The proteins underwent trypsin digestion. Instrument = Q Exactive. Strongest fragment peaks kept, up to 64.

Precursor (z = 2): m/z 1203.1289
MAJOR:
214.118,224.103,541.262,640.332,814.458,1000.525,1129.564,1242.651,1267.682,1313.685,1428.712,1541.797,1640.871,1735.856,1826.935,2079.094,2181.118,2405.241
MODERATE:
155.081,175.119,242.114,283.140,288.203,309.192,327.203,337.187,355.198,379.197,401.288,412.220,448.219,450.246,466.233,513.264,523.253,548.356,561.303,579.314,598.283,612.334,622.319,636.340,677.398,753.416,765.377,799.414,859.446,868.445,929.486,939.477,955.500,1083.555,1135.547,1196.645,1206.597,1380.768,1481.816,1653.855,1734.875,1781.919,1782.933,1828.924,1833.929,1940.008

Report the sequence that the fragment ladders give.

The precursor at m/z 1203.1289 with charge 2+ has a neutral mass of 2404.243 Da.

y ions in order from the C-terminus, measured from water plus a proton (19.018):
y1 175.119: +156.101 = R
y2 288.203: +113.084 = L/I
y3 401.288: +113.085 = L/I
y4 548.356: +147.068 = F
y5 677.398: +129.042 = E
y6 814.458: +137.060 = H
y7 929.486: +115.028 = D
y8 1000.525: +71.039 = A
y9 1129.564: +129.039 = E
y10 1242.651: +113.087 = L/I
y11 1313.685: +71.034 = A
y12 1428.712: +115.027 = D
y13 1541.797: +113.085 = L/I
y14 1640.871: +99.074 = V
y? 1826.935: +186.064 = tentatively W, or A + D, or E + G, order unknown
y? 1940.008: +113.073 = L/I
y? 2181.118: +241.110 = an open gap
Spacing between the final y ion and MH+: 224.13 = an open gap

b series from the N-terminal end, starting value H+ (1.007):
b? 379.197: +378.190 = an open gap
b? 466.233: +87.036 = S
b? 579.314: +113.081 = L/I
b? 636.340: +57.026 = G
b? 765.377: +129.037 = E

From b 379.197, y 2181.118 and the neutral mass: 154.06 = tentatively G + P, order unknown

Sequence with mass gaps: [gap 224.13][gap 154.06]SLGEVLDALEADHEFLLR. Leu and Ile weigh the same, so both are written L.

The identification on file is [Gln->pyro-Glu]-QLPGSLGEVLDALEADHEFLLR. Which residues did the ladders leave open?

224.13 Da is [Gln->pyro-Glu]-QL, whose residues add up to 224.116.
154.06 Da is PG, whose residues add up to 154.074.
Calculated mass 2404.227 Da; observed 2404.243 Da.

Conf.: 0.99
Ion assignments: 175.119 -> y_1, 288.203 -> y_2, 401.288 -> y_3, 548.356 -> y_4, 677.398 -> y_5, 814.458 -> y_6, 929.486 -> y_7, 1000.525 -> y_8, 1129.564 -> y_9, 1242.651 -> y_10, 1313.685 -> y_11, 1428.712 -> y_12, 1541.797 -> y_13, 1640.871 -> y_14, 1826.935 -> y_16, 1940.008 -> y_17, 2181.118 -> y_20, 379.197 -> b_4, 466.233 -> b_5, 579.314 -> b_6, 636.340 -> b_7, 765.377 -> b_8, 448.219 -> b_5-18, 561.303 -> b_6-18, 2405.241 -> precursor, 155.081 -> int PG, 224.103 -> int PGS-18, 242.114 -> int PGS, 355.198 -> int LPGS, 412.220 -> int PGSLG, 541.262 -> int PGSLGE